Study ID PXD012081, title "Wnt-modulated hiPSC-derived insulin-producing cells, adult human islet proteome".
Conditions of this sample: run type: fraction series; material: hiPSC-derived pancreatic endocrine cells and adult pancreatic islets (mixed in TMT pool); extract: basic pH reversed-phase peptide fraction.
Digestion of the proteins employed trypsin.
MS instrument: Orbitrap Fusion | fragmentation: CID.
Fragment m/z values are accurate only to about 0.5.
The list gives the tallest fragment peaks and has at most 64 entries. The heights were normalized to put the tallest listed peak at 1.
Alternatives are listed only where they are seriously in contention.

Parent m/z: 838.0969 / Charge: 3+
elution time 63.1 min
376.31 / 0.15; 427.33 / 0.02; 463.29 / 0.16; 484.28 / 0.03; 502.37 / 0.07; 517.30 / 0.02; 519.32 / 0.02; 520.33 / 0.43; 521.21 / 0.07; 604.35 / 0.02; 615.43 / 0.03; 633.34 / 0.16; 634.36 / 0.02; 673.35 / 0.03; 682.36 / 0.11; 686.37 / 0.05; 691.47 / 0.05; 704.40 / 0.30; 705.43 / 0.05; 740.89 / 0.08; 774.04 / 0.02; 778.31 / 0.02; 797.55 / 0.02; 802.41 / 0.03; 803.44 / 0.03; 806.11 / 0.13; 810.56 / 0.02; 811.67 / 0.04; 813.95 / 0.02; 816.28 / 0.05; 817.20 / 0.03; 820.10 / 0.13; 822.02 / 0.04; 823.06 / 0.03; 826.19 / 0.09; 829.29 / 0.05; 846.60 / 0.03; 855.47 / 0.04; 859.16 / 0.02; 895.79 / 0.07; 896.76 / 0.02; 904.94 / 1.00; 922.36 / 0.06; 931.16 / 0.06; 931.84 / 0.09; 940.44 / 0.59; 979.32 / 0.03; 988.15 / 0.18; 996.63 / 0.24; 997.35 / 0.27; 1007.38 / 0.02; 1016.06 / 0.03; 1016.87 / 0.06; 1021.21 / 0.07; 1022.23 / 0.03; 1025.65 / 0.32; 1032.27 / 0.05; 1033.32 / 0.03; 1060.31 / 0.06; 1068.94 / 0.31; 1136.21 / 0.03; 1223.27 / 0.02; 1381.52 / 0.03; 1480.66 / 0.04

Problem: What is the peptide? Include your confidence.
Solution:
1) [TMT6plex]-EGTSSSGSVDSSAVDNVALGSK[TMT6plex] [99%]

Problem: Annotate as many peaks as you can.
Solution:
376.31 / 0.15 y1; 427.33 / 0.02 ?; 463.29 / 0.16 y2; 484.28 / 0.03 ?; 502.37 / 0.07 ?; 517.30 / 0.02 b3; 519.32 / 0.02 ?; 520.33 / 0.43 y3; 521.21 / 0.07 y3 13C; 604.35 / 0.02 b4; 615.43 / 0.03 y4-18; 633.34 / 0.16 y4; 634.36 / 0.02 y4 13C; 673.35 / 0.03 b5-18; 682.36 / 0.11 b13-18(2+); 686.37 / 0.05 y5-18; 691.47 / 0.05 ?; 704.40 / 0.30 y5; 705.43 / 0.05 y5 13C; 740.89 / 0.08 b14(2+); 774.04 / 0.02 ?; 778.31 / 0.02 b6; 797.55 / 0.02 ?; 802.41 / 0.03 ?; 803.44 / 0.03 ?; 806.11 / 0.13 ?; 810.56 / 0.02 ?; 811.67 / 0.04 ?; 813.95 / 0.02 ?; 816.28 / 0.05 ?; 817.20 / 0.03 ?; 820.10 / 0.13 ?; 822.02 / 0.04 ?; 823.06 / 0.03 ?; 826.19 / 0.09 ?; 829.29 / 0.05 ?; 846.60 / 0.03 ?; 855.47 / 0.04 b16(2+); 859.16 / 0.02 ?; 895.79 / 0.07 ?; 896.76 / 0.02 ?; 904.94 / 1.00 b17(2+); 922.36 / 0.06 b8; 931.16 / 0.06 ?; 931.84 / 0.09 b18-18(2+) or b18-17(2+); 940.44 / 0.59 b18(2+); 979.32 / 0.03 ?; 988.15 / 0.18 b19-18(2+); 996.63 / 0.24 ?; 997.35 / 0.27 b19(2+); 1007.38 / 0.02 ?; 1016.06 / 0.03 ?; 1016.87 / 0.06 ?; 1021.21 / 0.07 ?; 1022.23 / 0.03 ?; 1025.65 / 0.32 b20(2+); 1032.27 / 0.05 ?; 1033.32 / 0.03 ?; 1060.31 / 0.06 ?; 1068.94 / 0.31 b21(2+); 1136.21 / 0.03 ?; 1223.27 / 0.02 ?; 1381.52 / 0.03 b13; 1480.66 / 0.04 b14

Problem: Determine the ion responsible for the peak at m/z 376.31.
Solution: At m/z 376.31: y1, corresponding to the last residue (K), charge 1+.

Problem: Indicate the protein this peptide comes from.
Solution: Zinc finger BED domain-containing protein 6 (ZBED6, P86452), residues 835 to 856.

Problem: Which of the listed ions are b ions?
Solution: b3, b4, b6, b8, b13, b14, b16, b17, b18, b19, b20 and b21.